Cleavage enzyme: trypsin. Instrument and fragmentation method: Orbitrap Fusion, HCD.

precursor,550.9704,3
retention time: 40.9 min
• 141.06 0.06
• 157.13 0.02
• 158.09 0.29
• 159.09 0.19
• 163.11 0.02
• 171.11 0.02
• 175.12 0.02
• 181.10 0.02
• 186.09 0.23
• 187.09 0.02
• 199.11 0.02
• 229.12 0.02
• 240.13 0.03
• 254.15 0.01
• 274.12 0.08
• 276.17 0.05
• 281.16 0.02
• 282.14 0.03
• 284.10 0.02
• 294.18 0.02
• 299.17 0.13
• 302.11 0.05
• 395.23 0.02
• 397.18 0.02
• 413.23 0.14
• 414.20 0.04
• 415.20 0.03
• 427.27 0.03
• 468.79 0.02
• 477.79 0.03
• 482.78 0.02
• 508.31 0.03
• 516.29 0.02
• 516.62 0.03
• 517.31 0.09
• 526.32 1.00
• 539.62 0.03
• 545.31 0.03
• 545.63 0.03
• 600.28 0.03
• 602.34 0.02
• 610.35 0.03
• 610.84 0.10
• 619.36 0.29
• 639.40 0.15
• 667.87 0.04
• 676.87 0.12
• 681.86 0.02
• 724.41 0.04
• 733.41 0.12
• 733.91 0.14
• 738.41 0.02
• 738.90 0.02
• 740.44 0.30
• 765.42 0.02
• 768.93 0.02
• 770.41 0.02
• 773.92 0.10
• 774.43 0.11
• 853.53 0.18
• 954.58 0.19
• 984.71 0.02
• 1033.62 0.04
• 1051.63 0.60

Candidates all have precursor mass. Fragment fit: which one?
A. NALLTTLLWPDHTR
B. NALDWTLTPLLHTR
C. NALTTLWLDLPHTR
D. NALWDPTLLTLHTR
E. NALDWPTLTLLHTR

Choose E, NALDWPTLTLLHTR. The matched b and y ions number 9 for A, 15 for B, 9 for C, 17 for D and 20 for E.

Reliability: very high, 99%
Identified fragments: 158.09 (a2); 159.09 (W immonium); 175.12 (y1); 181.10 (internal PT-H2O); 186.09 (b2); 187.09 (b2 13C); 199.11 (internal PT); 229.12 (internal LD); 274.12 (internal DW-CO); 276.17 (y2); 281.16 (b3-H2O); 282.14 (b3-NH3); 299.17 (b3); 302.11 (internal DW); 413.23 (y3); 414.20 (b4); 415.20 (internal LDW); 427.27 (y7²⁺); 468.79 (y8-H2O²⁺); 477.79 (y8²⁺); 517.31 (y9-H2O²⁺); 526.32 (y4); 600.28 (b5); 610.35 (y10-H2O²⁺); 610.84 (y10-NH3²⁺); 619.36 (y10²⁺); 639.40 (y5); 667.87 (y11-H2O²⁺); 676.87 (y11²⁺); 724.41 (y12-H2O²⁺); 733.41 (y12²⁺); 733.91 (y12²⁺ 13C); 738.90 (b13²⁺); 740.44 (y6); 768.93 (y13²⁺); 853.53 (y7); 954.58 (y8); 1033.62 (y9-H2O); 1051.63 (y9)